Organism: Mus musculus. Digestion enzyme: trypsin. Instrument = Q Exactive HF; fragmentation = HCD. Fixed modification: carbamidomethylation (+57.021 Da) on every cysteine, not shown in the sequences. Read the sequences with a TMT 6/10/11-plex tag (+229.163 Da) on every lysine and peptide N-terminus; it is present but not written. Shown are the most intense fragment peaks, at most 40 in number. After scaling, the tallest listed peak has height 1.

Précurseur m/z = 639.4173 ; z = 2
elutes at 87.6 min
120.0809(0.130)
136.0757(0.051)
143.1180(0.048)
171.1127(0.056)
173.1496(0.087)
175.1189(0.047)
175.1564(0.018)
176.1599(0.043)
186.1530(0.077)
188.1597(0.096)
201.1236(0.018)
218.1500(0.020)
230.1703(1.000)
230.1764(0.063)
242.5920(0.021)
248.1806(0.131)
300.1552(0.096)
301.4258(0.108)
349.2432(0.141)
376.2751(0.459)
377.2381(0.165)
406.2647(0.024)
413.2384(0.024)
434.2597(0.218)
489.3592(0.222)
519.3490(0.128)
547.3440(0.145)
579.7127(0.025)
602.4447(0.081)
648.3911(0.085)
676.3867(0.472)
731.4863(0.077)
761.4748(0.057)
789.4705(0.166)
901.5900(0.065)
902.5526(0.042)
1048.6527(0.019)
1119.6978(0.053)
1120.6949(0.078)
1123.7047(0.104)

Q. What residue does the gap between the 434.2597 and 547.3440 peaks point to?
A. Here the gap is 113.0843, a match for leucine or isoleucine (L/I) with its residue mass of 113.0841.

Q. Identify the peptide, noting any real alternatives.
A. FGIEIIK (confident)

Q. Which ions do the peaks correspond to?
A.
120.0809 imm F
143.1180 internal GI-CO
171.1127 internal GI
230.1703 intact tag
300.1552 internal GIE
349.2432 a1
376.2751 y1
377.2381 b1
406.2647 a2
413.2384 internal GIEI
434.2597 b2
489.3592 y2
519.3490 a3
547.3440 b3
602.4447 y3
648.3911 a4
676.3867 b4
731.4863 y4
761.4748 a5
789.4705 b5
901.5900 y6
902.5526 b6

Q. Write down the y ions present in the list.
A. y1, y2, y3, y4 and y6.

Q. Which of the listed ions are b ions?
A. b1, b2, b3, b4, b5 and b6.

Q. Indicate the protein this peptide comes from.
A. SURP and G-patch domain-containing protein 2 (Sugp2, Q8CH09), residues 318 to 324.

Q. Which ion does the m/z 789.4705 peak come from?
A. The annotation at m/z 789.4705 is b5, which stands for the first 5 residues (FGIEI), charge 1+.